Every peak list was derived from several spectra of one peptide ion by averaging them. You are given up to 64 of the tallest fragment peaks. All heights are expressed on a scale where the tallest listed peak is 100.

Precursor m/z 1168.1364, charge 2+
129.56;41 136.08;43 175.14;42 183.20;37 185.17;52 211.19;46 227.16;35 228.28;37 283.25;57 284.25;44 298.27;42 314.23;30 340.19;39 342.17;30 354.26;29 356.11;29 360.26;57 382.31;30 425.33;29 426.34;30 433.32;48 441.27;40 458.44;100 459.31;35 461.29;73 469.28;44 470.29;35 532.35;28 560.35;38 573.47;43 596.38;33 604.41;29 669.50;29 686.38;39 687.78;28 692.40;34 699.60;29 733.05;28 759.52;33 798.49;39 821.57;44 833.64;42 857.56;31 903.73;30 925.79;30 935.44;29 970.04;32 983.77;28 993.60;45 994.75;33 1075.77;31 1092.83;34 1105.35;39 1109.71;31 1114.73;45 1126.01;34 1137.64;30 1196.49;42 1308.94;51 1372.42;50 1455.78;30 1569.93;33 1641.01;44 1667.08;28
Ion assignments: y1 at 175.14, y4 at 458.44, y5 at 573.47, y7 at 821.57, y9 at 993.60, y10 at 1092.83, y11(2+) at 604.41, y12 at 1308.94, y13 at 1455.78, y14 at 1569.93, y15 at 1641.01, b2 at 185.17, b3 at 298.27, y18-H2O(2+) at 925.79, y4 isotope at 459.31, y9 isotope at 994.75
Leading candidate: ALLIGGGIANFTDVATTFN[+0.9840]GIIR (confidence 99%)
Modified residues: deamidation on N19
Molecular formula: C106H171N27O32
Monoisotopic mass: 2334.2583 Da
Bond coverage: 13 of 22
Residues whose order the peaks leave open: A1-L2, I4-I8, A15-T16, T17-F18, G20-I22

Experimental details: In terms of species, the sample is from Zea mays. Peptide fragmentation: HCD. Fragment tolerance: 0.5 m/z.